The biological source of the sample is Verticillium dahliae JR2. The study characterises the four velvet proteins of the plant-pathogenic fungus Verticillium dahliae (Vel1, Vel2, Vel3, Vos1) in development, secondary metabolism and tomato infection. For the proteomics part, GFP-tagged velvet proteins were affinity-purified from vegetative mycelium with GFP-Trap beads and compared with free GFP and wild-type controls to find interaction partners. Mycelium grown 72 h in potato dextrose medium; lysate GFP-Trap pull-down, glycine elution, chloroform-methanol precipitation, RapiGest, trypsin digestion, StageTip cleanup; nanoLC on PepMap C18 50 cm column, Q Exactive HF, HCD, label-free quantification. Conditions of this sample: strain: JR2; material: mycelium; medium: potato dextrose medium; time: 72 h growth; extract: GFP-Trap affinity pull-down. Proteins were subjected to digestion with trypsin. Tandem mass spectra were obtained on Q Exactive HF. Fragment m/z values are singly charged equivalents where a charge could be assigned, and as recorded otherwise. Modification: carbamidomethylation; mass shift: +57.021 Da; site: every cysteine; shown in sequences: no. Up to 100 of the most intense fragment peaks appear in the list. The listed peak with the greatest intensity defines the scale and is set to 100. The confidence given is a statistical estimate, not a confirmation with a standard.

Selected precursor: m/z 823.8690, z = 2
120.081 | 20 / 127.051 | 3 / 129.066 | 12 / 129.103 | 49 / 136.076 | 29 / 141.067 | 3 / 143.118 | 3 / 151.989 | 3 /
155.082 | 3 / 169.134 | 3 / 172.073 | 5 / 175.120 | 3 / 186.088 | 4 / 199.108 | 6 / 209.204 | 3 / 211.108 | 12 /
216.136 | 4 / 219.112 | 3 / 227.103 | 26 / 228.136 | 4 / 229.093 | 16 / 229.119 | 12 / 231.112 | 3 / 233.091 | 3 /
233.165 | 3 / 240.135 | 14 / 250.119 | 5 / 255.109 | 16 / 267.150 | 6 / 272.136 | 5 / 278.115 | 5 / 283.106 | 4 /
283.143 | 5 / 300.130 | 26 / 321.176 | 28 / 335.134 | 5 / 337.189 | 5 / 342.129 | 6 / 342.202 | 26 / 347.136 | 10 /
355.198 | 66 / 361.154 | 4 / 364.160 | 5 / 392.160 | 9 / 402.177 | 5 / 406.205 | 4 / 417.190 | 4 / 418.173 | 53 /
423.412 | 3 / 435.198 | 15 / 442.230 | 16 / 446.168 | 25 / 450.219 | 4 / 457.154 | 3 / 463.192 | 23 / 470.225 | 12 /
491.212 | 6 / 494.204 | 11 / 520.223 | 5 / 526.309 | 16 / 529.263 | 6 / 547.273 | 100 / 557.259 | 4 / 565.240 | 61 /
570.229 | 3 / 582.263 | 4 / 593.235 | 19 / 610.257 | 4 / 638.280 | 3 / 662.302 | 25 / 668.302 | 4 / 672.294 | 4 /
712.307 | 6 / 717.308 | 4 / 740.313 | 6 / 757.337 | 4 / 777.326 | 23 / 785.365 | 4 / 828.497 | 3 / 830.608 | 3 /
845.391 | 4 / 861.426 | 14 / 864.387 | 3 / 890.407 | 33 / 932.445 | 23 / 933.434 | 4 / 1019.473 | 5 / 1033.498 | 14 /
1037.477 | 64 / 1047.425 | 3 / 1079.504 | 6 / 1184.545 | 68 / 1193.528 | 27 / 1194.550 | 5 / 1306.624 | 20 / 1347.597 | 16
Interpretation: AGGNYFFLDDPEKSS (confidence 99%)
Formula: C74H103N17O26
Monoisotopic mass: 1645.7260 Da
Share of listed intensity explained: 60%
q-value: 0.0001
Source protein: Translation initiation factor RLI1 (BJF96_g2267, A0A2J8FH01)
Protein positions: 593-607
Peak identities:
mz,ion
120.08,immonium F
129.07,b2+
136.08,immonium Y
172.07,int. GN
186.09,b3+
199.11,int. PE-CO
216.14,int. KS
227.10,int. PE
229.09,int. GGN
229.12,int. LD
250.12,int. NY-CO
272.14,a4+
278.12,int. NY
283.11,b4-NH3+
300.13,b4+
321.18,y3+
335.13,int. GNY
337.19,int. PEK-H2O
342.13,int. DPE
355.20,int. PEK
435.20,a5+
442.23,int. PEKS
446.17,b5-NH3+
450.22,y4+
457.15,int. DDPE
463.19,b5+
470.23,int. DPEK
491.21,int. FLDD
529.26,y5-H2O+
547.27,y5+
582.26,a6+
593.24,b6-NH3+
610.26,b6+
662.30,y6+
740.31,b7-NH3+
757.34,b7+
777.33,y7+
890.41,y8+
1019.47,y9-H2O+
1037.48,y9+
1184.55,y10+
1347.60,y11+